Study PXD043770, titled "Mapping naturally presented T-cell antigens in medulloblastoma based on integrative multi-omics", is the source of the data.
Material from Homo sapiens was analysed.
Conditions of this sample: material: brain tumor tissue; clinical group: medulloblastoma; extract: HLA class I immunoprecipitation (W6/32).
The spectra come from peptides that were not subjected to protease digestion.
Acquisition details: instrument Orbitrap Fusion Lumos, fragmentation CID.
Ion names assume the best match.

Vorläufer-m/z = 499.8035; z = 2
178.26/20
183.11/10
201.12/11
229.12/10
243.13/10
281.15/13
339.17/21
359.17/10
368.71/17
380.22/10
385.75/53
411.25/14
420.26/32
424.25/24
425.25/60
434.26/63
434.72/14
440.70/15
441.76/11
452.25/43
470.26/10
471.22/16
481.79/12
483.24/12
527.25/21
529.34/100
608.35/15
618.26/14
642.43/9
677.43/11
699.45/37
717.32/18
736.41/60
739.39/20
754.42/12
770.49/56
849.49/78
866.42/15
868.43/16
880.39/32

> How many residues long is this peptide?
Number of residues: 9.

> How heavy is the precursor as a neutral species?
In daltons, 997.592, from (m/z − 1.00728) × 2.

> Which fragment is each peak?
201.12 is a2 | 229.12 is b2 | 339.17 is b4-H2O | 368.71 is b7-H2O++ | 385.75 is y7++ | 425.25 is b8-H2O++ | 434.26 is b8++ | 452.25 is b5-H2O | 470.26 is b5 | 529.34 is y4 | 608.35 is b6-H2O | 642.43 is y5 | 699.45 is y6 | 736.41 is b7-H2O | 754.42 is b7 | 770.49 is y7 | 849.49 is b8-H2O

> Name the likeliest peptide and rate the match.
1) EVAGLRQLL: 99%
Likely also present: DAANVM[+15.9949]VYV, 2+, precursor 499.24. Ions: 281.15 is y2 | 380.22 is y3 | 471.22 is b5 | 527.25 is y4 | 618.26 is b6 | 717.32 is b7 | 880.39 is b8